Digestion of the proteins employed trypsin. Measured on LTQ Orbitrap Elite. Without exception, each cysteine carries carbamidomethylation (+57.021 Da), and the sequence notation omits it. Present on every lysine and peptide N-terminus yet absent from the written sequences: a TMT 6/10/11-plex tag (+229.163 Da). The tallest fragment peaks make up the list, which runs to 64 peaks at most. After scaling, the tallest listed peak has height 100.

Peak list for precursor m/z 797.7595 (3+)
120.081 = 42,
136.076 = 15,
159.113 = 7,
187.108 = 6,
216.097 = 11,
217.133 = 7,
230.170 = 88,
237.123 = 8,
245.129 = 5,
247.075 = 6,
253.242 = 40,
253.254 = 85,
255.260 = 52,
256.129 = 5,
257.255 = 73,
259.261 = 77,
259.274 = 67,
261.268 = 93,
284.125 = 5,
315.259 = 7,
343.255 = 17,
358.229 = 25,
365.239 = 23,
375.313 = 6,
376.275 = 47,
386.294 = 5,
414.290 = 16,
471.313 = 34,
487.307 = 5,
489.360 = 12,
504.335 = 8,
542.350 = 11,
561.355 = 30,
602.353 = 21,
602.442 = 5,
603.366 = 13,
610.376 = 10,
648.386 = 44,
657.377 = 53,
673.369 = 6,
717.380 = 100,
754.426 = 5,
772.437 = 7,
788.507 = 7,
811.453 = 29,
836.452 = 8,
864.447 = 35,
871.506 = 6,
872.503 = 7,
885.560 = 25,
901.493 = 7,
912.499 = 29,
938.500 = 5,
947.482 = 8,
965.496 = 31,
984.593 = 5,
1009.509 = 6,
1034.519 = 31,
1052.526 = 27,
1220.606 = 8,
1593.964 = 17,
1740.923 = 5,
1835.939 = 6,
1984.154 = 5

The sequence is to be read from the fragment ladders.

In neutral form, the 3+ precursor at m/z 797.7595 has a mass of 2390.257 Da.

y ladder, read from the C-terminal end, beginning with water plus a proton (19.018):
y1 376.275: +357.257 = K(+229.16)
y2 504.335: +128.060 = Q
y3 561.355: +57.020 = G
y4 648.386: +87.031 = S
y5 811.453: +163.067 = Y
y6 912.499: +101.046 = T
End of the y ladder to MH+: 1478.76 = a gap that this step does not resolve

b series, N-terminal end first, starting from the mass of a proton (1.007):
b1 358.229: +357.222 = Q with the terminal +229.16
b2 471.313: +113.084 = L/I
b3 602.353: +131.040 = M
b4 717.380: +115.027 = D
b5 864.447: +147.067 = F
b6 965.496: +101.049 = T
b7 1052.526: +87.030 = S

The complement of y 912.499 lies 427.25 from b 1052.526: a gap that this step does not resolve

Together the steps give QLMDFTS<gap 427.25>TYSGQK, with each open stretch written as its mass. Read L as L or I.

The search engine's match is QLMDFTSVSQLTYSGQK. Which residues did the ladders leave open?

- VSQL: calculated 427.243, observed 427.25
Whole peptide: calculated 2390.256 Da, measured 2390.257.

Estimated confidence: 0.99
Annotation: 120.081 [imm(F)] | 136.076 [imm(Y)] | 230.170 [cleaved tag] | 358.229 [b1] | 376.275 [y1] | 471.313 [b2] | 487.307 [y2-NH3] | 504.335 [y2] | 561.355 [y3] | 602.353 [b3] | 648.386 [y4] | 717.380 [b4] | 811.453 [y5] | 836.452 [a5] | 864.447 [b5] | 912.499 [y6] | 947.482 [b6-H2O] | 965.496 [b6] | 1034.519 [b7-H2O] | 1052.526 [b7]